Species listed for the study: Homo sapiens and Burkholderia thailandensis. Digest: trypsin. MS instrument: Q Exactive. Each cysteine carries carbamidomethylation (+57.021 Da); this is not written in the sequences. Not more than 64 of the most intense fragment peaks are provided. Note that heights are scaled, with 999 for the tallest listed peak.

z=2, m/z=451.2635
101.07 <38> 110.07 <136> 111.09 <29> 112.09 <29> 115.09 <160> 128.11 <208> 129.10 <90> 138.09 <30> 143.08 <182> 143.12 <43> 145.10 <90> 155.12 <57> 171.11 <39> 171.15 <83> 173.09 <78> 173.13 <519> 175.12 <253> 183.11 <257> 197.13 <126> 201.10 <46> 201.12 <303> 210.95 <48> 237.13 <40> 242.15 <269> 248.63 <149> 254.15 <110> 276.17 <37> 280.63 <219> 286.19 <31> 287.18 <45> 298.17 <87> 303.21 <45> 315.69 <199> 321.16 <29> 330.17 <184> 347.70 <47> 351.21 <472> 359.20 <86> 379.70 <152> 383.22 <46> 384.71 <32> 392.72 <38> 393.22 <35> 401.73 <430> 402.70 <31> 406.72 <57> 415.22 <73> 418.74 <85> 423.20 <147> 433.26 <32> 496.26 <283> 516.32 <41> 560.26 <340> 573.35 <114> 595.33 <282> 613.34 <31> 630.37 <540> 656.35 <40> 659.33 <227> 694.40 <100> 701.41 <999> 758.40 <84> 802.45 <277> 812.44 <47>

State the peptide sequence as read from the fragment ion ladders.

The precursor at m/z 451.2635, charge 2+, has a neutral mass of 900.512 Da.

y ions: C-terminus first, starting mass water plus a proton (19.018):
y1 175.12: +156.10 = R
y2 303.21: +128.09 = K
y4 516.32: +213.11 = maybe G + R, or N + V; order not shown
y5 573.35: +57.03 = G
y6 630.37: +57.02 = G
y7 701.41: +71.04 = A
y8 802.45: +101.04 = T
Step from the last y ion to MH+: 99.07 = V

That gives VTAGG<213.11>KR; these steps do not settle the rest.

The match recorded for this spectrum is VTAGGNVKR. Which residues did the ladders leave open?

The gap of 213.11 is NV, calculated 213.111.
The peptide's calculated mass is 900.514 Da.

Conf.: very high, 99%
Peak labels: 701.41: y7, 630.37: y6, 173.13: a2, 351.21: y7 2+, 401.73: y8 2+, 201.12: b2, 802.45: y8, 183.11: b2-H2O, 175.12: y1, 315.69: y6 2+, 573.35: y5, 254.15: b3-H2O, 145.10: int(TA-CO), 173.09: int(TA), 303.21: y2, 287.18: y5 2+, 516.32: y4, 392.72: y8-H2O 2+, 393.22: y8-NH3 2+, 286.19: y2-NH3, 613.34: y6-NH3, 112.09: imm. R-NH3